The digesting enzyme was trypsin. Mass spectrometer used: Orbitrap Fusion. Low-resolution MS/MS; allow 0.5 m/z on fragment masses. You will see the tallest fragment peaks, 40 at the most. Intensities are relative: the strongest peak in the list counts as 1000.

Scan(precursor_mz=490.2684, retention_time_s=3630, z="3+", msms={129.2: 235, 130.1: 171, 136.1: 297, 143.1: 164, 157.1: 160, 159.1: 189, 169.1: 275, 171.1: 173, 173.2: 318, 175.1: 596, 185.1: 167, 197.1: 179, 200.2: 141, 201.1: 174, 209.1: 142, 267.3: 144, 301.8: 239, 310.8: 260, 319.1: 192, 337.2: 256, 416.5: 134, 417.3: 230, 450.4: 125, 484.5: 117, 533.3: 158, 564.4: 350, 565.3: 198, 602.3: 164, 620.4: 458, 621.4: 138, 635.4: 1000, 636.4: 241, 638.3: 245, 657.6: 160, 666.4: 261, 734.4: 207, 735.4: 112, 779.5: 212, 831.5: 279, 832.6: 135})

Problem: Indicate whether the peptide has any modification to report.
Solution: None.

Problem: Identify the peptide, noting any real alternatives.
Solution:
- HAQLTSPVAFLER, 99%

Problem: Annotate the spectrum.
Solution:
y1-18	157.1
b3(2+)	169.1
y1	175.1
b2	209.1
b6-18(2+)	310.8
b3	337.2
y7(2+)	416.5
y3	417.3
b4	450.4
parent-18(3+)	484.5
b5-18	533.3
y4	564.4
b6-18	620.4
b6-18 13C	621.4
y5	635.4
y5 13C	636.4
b6	638.3
y12-18(2+)	657.6
y12(2+)	666.4
y6	734.4
y7	831.5
y7 13C	832.6

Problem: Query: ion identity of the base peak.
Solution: For m/z 635.4, the assignment is y5: the last 5 residues (AFLER), charge 1+.

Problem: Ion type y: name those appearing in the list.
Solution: y1, y3, y4, y5, y6, y7 and y12.

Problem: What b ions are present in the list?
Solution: b2, b3, b4 and b6.

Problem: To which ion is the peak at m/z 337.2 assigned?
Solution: The identity of the m/z 337.2 peak is b3: the first 3 residues (HAQ), charge 1+.